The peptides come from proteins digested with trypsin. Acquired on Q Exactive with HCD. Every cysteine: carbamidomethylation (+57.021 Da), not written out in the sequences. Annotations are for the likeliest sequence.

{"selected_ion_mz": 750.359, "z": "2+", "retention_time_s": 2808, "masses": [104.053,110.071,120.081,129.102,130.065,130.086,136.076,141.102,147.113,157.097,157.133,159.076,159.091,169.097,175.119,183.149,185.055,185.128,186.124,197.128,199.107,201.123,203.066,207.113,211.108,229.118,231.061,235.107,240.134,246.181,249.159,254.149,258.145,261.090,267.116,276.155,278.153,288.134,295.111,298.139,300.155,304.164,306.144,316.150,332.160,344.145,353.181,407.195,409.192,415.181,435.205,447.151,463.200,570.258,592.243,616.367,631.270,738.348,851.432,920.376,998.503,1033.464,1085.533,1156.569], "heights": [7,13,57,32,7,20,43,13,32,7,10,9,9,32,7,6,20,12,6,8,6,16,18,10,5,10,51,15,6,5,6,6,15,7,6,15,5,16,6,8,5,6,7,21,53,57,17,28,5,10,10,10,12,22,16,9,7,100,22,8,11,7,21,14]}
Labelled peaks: 104.053 immonium M; 120.081 immonium F; 129.102 y1-18; 130.086 y1-17; 136.076 immonium Y; 141.102 int PA-28; 147.113 y1; 157.133 int IA-28; 159.076 int AS; 169.097 int PA; 185.128 int IA; 201.123 int DI-28; 203.066 a2; 207.113 int SF-28; 229.118 int DI; 231.061 b2; 235.107 int SF; 258.145 y2-18; 261.090 int ME; 267.116 int YM-28; 276.155 y2; 288.134 int ASF-18; 295.111 int YM; 300.155 int DIA; 306.144 int ASF; 316.150 a3; 332.160 int PAY; 344.145 b3; 407.195 y3; 415.181 b4; 463.200 int PAYM; 570.258 y4; 592.243 int PAYME; 631.270 b6-18; 738.348 y6; 851.432 y7; 998.503 y8; 1085.533 y9; 1156.569 y10
Candidate: DDIASFLPAYMEK
Estimated confidence: very strong, 99%
Other contenders: none close
Modifications: none
Elemental formula: C68H102N14O22S
Calculated monoisotopic mass: 1498.7014 Da
Cleavages seen: 10 of 12
Precursor neutral mass: 1498.703 Da
Stretches of unproven order: P8-A9